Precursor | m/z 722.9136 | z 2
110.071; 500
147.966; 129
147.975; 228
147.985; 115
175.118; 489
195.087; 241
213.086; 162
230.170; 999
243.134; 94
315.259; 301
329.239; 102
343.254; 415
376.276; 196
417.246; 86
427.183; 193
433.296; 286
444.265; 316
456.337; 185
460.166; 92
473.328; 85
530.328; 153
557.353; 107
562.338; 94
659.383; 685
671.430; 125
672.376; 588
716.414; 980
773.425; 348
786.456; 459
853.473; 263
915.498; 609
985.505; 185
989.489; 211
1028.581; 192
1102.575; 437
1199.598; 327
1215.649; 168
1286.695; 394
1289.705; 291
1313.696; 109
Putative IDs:
- (+229.16)-IISQDEILER | very high, 99%
Precursor mass error: -0.7 ppm | Cleavages seen: 7 of 9 | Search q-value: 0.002 | Order not fixed by the main ion series: S3-Q4, L8-E9
Fragment assignments: 175.118 = y1+ | 230.170 = cleaved tag | 315.259 = a1+ | 343.254 = b1+ | 417.246 = y3+ | 456.337 = b2+ | 460.166 = int. SQDE | 530.328 = y4+ | 671.430 = b4+ | 786.456 = b5+ | 915.498 = b6+ | 989.489 = y8+ | 1028.581 = b7+ | 1102.575 = y9+

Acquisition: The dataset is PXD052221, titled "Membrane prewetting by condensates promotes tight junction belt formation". Material from Canis lupus familiaris was analysed. Conditions of this sample: strain: MDCK-II. The sample was digested using trypsin. MS/MS acquired on Orbitrap Fusion Lumos.